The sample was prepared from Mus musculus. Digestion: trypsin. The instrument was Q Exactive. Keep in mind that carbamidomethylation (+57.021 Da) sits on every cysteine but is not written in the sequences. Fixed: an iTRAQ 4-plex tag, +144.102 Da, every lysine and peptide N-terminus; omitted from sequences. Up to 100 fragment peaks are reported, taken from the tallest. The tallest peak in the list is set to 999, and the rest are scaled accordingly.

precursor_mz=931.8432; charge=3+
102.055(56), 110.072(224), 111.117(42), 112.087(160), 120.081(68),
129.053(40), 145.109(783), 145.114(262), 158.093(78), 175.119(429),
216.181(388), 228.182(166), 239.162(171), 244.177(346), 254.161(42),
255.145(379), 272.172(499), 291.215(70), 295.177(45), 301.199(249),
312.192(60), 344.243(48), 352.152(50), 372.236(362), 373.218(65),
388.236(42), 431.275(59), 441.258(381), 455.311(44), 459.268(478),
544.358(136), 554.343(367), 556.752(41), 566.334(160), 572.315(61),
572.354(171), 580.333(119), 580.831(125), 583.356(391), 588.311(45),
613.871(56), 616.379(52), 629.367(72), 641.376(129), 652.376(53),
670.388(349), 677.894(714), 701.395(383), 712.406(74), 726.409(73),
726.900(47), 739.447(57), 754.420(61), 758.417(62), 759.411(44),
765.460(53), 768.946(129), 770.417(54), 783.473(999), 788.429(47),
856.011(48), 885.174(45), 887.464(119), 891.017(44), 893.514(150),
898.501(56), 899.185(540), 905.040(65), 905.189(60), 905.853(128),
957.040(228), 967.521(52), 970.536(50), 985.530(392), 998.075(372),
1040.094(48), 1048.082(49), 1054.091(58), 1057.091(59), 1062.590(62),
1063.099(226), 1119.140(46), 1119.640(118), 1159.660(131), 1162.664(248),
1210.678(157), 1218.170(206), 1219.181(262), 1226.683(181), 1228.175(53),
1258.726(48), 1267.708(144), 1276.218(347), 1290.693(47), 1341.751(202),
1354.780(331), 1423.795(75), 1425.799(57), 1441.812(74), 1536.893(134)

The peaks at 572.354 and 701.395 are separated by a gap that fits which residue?
Gap of 129.041 observed, consistent with residue mass 129.043 for glutamate (E).

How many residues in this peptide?
Peptide length = 21 residues.

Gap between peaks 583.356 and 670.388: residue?
A residue mass of 87.032, that of serine (S), matches the observed gap of 87.032.

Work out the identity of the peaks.
783.473 [y7], 145.109 [tag ion], 677.894 [y11++], 899.185 [p-H3PO4+++], 272.172 [y2], 459.268 [b3], 175.119 [y1], 985.530 [y9], 583.356 [y5], 216.181 [a1], 701.395 [b5], 441.258 [b3-H2O], 255.145 [y2-NH3], 998.075 [y16-H3PO4++], 554.343 [b4-H2O], 372.236 [b2], 670.388 [y6], 244.177 [b1], 1354.780 [y11], 1162.664 [y19-H3PO4++], 957.040 [b14-H3PO4++], 1341.751 [b10-H3PO4], 1226.683 [y20-H3PO4++], 572.354 [b4], 566.334 [y5-NH3], 112.087 [R-NH3 immonium], 544.358 [a4], 1536.893 [y13-H3PO4], 1159.660 [b8], 768.946 [y13-H3PO4++], 580.831 [b8++ 13C], 580.333 [b8++], 887.464 [b7], 1119.640 [y18-H3PO4++ 13C], 158.093 [y1-NH3], 1423.795 [y12-H3PO4], 712.406 [y12-H3PO4++], 629.367 [y10++], 905.040 [y14-H3PO4++], 373.218 [y3], 758.417 [b6], 572.315 [int PKSD], 312.192 [int PLT], 431.275 [a3], 1057.091 [b16-H3PO4++], 102.055 [E immonium], 898.501 [y8], 652.376 [y6-H2O], 765.460 [y7-H2O], 967.521 [y9-H2O], 344.243 [a2], 856.011 [b12-H3PO4++], 1119.140 [y18-H3PO4++], 588.311 [int EGEK], 254.161 [y2-H2O]

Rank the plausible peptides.
VQSLEGEKLS(ph)PKSDISPLTPR (prob. 0.99)

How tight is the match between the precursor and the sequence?
Compared with the calculated m/z (931.8423), the error amounts to +1.0 ppm.

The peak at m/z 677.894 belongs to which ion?
Ion y11++ is the peak at m/z 677.894: the last 11 residues (PKSDISPLTPR), charge 2+.

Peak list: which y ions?
y1, y2, y3, y5, y6, y7, y8, y9, y10 and y11.

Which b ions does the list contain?
b1, b2, b3, b4, b5, b6, b7 and b8.